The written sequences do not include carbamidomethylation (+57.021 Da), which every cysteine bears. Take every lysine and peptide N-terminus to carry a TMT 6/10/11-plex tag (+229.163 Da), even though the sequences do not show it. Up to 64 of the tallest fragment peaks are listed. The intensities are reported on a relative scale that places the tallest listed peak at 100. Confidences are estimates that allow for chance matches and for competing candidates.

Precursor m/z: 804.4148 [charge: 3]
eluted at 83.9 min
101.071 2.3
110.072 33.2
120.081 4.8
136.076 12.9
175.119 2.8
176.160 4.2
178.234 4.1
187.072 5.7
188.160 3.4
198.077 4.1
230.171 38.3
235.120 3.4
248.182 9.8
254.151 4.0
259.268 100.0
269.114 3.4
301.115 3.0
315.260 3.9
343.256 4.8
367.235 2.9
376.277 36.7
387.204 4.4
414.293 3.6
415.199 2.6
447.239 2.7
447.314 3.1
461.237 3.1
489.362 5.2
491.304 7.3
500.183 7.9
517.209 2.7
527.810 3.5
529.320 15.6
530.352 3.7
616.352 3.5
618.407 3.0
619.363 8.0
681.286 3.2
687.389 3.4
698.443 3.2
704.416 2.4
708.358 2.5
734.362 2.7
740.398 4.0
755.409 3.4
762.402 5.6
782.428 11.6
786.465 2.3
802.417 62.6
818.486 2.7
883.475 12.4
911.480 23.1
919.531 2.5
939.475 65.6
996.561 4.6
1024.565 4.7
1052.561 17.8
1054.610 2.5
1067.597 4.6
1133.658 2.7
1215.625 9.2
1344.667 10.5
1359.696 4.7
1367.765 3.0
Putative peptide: LADSADHLYEALTYQDK
Certainty: 90%
Alternatives: none
PTMs: only the fixed ones; Chemical formula: C102[13C]8H169N23[15N]2O35; Theoretical neutral mass: 2410.2422 Da; Precursor error: -8.1 ppm; Bond coverage: 16 of 16; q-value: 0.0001; From protein: Oligopeptidase PepF (pepF, O31605); Protein positions: 116-132
Annotated peaks: 939.475 (b7), 802.417 (b6), 230.171 (tag ion), 376.277 (y1), 110.072 (imm. H), 911.480 (a7), 1052.561 (b8), 529.320 (b3), 136.076 (imm. Y), 883.475 (y5), 782.428 (y4), 1344.667 (b10), 1215.625 (b9), 619.363 (y3), 491.304 (y2), 187.072 (internal AD), 343.256 (b1), 1359.696 (y9), 1024.565 (a8), 996.561 (y6), 1067.597 (y7), 315.260 (a1), 414.293 (b2), 616.352 (b4), 687.389 (b5), 461.237 (b7-H2O++), 708.358 (b11++), 101.071 (imm. Q)

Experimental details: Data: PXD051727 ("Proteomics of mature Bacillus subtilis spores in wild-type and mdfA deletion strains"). The specimen is from Bacillus subtilis PY79. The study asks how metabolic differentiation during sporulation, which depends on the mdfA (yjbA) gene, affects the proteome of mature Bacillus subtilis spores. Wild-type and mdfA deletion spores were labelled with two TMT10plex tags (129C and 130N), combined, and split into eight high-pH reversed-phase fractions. Recorded for this sample: strain: PY79; material: mature spores; extract: high pH reversed-phase peptide fraction; fraction: 3. The enzyme used for digestion was trypsin. The data come from Orbitrap Fusion.